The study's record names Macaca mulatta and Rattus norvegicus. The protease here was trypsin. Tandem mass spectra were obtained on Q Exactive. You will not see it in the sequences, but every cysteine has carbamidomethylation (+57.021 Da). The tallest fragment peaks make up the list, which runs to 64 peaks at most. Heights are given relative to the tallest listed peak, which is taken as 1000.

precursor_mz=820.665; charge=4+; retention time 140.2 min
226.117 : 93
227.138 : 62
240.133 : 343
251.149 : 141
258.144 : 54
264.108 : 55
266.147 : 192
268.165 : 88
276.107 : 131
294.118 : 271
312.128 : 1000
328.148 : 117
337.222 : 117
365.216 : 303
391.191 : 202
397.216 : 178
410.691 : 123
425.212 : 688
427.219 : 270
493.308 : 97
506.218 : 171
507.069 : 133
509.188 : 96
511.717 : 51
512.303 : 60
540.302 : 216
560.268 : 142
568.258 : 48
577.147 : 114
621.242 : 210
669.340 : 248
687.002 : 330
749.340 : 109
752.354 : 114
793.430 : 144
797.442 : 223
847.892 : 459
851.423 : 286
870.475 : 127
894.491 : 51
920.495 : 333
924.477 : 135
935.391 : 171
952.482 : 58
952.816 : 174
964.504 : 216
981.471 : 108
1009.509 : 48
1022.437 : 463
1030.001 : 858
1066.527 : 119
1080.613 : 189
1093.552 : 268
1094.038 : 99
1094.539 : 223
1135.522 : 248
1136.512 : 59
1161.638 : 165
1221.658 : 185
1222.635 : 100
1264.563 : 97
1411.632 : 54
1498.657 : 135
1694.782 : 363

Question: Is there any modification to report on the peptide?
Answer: No modifications to list.

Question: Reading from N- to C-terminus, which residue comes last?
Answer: Arginine [R].

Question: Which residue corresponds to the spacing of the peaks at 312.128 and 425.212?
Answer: The spacing comes out at 113.084. That corresponds to leucine or isoleucine (L/I), residue mass 113.084.

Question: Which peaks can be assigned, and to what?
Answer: y3 at 391.191; y4 at 506.218; y5 at 621.242; y6 at 749.340; y7 2+ at 410.691; y8 at 935.391; y9 at 1022.437; y9 2+ at 511.717; y10 at 1135.522; y10 2+ at 568.258; y11 at 1264.563; y12 at 1411.632; y13 at 1498.657; y15 at 1694.782; y15 2+ at 847.892; y18 2+ at 981.471; y19 2+ at 1030.001; y19 3+ at 687.002; y20 2+ at 1094.038; y26 3+ at 952.482; b3 at 312.128; b4 at 425.212; b7 at 752.354; b8 at 851.423; b9 at 964.504; b10 at 1093.552; b11 at 1221.658; b15 2+ at 793.430; b3-H2O at 294.118; a4 at 397.216; internal-EK-H2O at 240.133; internal-HL at 251.149; internal-EK at 258.144; internal-PPA at 266.147; internal-PAV at 268.165; internal-PTE at 328.148; internal-PPAV at 365.216; internal-PTEV at 427.219; internal-PTEVI at 540.302; internal-PVSFE at 560.268; internal-PTEVIE at 669.340; y26 3+ isotope at 952.816; y20 2+ isotope at 1094.539

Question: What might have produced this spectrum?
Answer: SSHLPTEVIEKPPAVPVSFEISDAKDDSER
Chance of being right: 0.99

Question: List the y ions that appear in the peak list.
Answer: y3, y4, y5, y6, y7, y8, y9, y10, y11, y12, y13, y15, y18, y19, y20 and y26.

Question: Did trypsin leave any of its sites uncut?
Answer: Missed after K25; count 1.

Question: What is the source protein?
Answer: Microtubule-associated protein 1B (EGK_16567, G7MU92, Macaca mulatta), residues 1345 to 1374 (other genes whose proteins hold it: 1).